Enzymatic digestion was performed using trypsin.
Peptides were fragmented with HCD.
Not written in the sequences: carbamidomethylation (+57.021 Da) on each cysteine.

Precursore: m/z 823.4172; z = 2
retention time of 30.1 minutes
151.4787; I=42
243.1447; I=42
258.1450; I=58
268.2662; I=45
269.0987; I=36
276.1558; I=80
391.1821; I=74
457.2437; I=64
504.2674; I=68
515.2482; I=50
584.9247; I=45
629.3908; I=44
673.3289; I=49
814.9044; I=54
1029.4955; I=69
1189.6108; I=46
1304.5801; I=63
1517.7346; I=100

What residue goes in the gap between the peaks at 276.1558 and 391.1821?
The difference is 115.0263, which corresponds to aspartate (D), residue mass 115.0269.

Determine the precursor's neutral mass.
Result 1644.820 Da; calc: (m/z − 1.00728) × 2.

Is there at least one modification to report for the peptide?
None.

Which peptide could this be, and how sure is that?
#1 KNVDSEVQEIIDEK (confident, 99%)

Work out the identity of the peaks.
y2+ = 276.1558, y3+ = 391.1821, y4+ = 504.2674, y10+ = 1189.6108, y13+ = 1517.7346, b2+ = 243.1447, b4+ = 457.2437, b9+ = 1029.4955, b9++ = 515.2482, y2-H2O+ = 258.1450, precursor-NH3++ = 814.9044

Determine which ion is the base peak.
m/z 1517.7346 is y13+: the last 13 residues (NVDSEVQEIIDEK), charge 1+.

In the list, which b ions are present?
b2, b4 and b9.

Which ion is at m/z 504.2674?
mz=504.2674; ion=y4+; description=the last 4 residues (IDEK), charge 1+

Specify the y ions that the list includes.
y2, y3, y4, y10 and y13.